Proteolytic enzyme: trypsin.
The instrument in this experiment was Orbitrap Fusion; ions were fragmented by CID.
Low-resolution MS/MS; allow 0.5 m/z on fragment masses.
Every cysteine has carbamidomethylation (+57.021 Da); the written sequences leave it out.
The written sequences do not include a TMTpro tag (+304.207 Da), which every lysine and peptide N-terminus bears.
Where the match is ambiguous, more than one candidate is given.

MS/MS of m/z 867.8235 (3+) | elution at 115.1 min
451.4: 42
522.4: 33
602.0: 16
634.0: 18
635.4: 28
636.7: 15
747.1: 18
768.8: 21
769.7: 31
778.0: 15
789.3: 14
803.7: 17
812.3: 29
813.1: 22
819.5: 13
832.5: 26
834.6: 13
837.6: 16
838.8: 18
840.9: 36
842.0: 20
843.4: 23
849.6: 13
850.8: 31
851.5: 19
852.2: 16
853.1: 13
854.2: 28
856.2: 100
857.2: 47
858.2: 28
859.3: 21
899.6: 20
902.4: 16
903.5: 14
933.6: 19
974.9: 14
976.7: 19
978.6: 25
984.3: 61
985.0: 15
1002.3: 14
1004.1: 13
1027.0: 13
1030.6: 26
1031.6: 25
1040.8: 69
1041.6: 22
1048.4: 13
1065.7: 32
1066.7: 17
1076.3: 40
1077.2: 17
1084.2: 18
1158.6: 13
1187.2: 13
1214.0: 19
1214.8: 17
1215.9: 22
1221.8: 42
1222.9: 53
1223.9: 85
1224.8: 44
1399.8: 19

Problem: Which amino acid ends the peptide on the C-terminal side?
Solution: K, that is, lysine.

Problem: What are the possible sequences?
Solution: LQENLQQLQHSTNQLAK
ID confidence: 99%

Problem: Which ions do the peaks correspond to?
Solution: y1 = 451.4 | y2 = 522.4 | y3 = 635.4 | y6 = 978.6 | y7 = 1065.7 | y8++ = 602.0 | y12++ = 850.8 | b6 = 1030.6 | b7 = 1158.6 | b8++ = 636.7 | b9 = 1399.8 | b14++ = 984.3 | b15++ = 1040.8 | b16++ = 1076.3 | b11-H2O++ = 803.7 | b12-H2O++ = 854.2 | y7 M+1 = 1066.7

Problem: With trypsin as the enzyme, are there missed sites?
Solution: The peptide contains none.

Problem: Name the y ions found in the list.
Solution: y1, y2, y3, y6, y7, y8 and y12.

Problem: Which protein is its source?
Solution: Syntaxin-12 (STX12, Q86Y82), residues 59 to 75.